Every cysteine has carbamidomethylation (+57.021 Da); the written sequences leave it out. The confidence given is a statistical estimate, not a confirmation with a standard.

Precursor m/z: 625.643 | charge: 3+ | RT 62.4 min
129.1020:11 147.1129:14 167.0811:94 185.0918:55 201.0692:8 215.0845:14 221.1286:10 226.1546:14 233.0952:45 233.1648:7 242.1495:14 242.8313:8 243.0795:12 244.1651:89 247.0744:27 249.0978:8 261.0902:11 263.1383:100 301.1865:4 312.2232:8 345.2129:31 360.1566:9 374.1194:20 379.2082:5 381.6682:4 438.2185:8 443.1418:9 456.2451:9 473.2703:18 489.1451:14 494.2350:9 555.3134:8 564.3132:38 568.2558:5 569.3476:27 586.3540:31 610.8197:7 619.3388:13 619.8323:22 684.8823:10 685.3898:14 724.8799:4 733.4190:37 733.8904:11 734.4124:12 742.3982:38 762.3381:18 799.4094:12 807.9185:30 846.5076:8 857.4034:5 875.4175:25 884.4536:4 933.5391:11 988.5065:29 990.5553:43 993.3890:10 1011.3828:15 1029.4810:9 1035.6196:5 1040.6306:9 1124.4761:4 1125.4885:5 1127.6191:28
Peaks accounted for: y1-H2O 129.10 | y1 147.11 | y2-H2O 226.15 | a2 233.10 | internal LQ 242.15 | b2-H2O 243.08 | y2 244.17 | internal MD 247.07 | b2 261.09 | y3 345.21 | internal MDL 360.16 | b3-H2O 374.12 | internal LQH 379.21 | y4-NH3 456.25 | y4 473.27 | b4-H2O 489.15 | internal DLQH 494.24 | y10-H2O^2 555.31 | y10^2 564.31 | y5 586.35 | y11-H2O^2 619.34 | y11-NH3^2 619.83 | y12^2 684.88 | y12^2 isotope 685.39 | y6 733.42 | y13-NH3^2 733.89 | y13^2 742.40 | y14-NH3^2 799.41 | y14^2 807.92 | y7 846.51 | y8 933.54 | y9 990.56 | b10-H2O 1124.48 | b10-H2O isotope 1125.49 | y10 1127.62
Top candidate: EMMDLQHGSLFLQTPK (confident, 99%)
Chemical formula: C82H131N21O25S2
Calculated monoisotopic mass: 1873.9066 Da
Matched intensity: 58%
Bond coverage: 13 of 15
Protein match: L-lactate dehydrogenase B chain (LDHB, P07195)
Location: 62-77

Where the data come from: The sample was taken from Homo sapiens. Recorded for this sample: strain: HCA2-hTert; material: primary fibroblasts; genotype: ATG7 knockout; treatment: heavy SILAC labeling (13C6 Arg, 13C6 Lys); time: 6 days of labeling; medium: SILAC MEM with 15% dialyzed FBS; setting: confluent quiescent culture. Fragment ions were generated by HCD.